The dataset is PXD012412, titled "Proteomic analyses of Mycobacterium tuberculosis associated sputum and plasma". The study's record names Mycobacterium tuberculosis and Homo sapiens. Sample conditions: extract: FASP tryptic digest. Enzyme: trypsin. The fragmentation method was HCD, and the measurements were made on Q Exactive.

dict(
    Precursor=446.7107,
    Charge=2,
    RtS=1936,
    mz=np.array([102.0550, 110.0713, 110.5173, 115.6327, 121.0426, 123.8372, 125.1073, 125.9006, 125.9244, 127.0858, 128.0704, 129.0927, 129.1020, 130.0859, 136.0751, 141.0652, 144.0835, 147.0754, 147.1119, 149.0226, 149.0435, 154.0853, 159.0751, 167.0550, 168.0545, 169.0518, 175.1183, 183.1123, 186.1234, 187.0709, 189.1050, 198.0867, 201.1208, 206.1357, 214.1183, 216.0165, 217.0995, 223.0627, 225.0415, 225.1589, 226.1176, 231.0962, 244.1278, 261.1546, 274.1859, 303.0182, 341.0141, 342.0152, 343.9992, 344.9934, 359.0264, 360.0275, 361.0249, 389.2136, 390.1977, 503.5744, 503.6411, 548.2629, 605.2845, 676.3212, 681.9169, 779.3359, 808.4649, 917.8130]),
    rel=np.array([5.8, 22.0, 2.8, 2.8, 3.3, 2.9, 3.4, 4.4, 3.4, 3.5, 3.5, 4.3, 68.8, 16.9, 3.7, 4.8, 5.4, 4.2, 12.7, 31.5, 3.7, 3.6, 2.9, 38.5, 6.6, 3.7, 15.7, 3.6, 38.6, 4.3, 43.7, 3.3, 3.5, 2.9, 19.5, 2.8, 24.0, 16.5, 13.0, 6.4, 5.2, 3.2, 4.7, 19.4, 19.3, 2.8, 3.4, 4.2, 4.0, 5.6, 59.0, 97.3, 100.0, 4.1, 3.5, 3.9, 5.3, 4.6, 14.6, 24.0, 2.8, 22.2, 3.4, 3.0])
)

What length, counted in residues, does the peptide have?
9 amino acid residues.

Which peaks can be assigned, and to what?
y1 +K 147.1119
y2 +N 261.1546
y3 +E 390.1977
y5 +TG 548.2629
y6 +G 605.2845
y7 +A 676.3212
y8 +C 779.3359
b2 +LC 217.0995
y1-H2O 129.1020
y1-NH3 130.0859
y2-NH3 244.1278
a2 189.1050
immonium E 102.0550

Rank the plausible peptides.
1) LCAGTGENK (confidence 99%)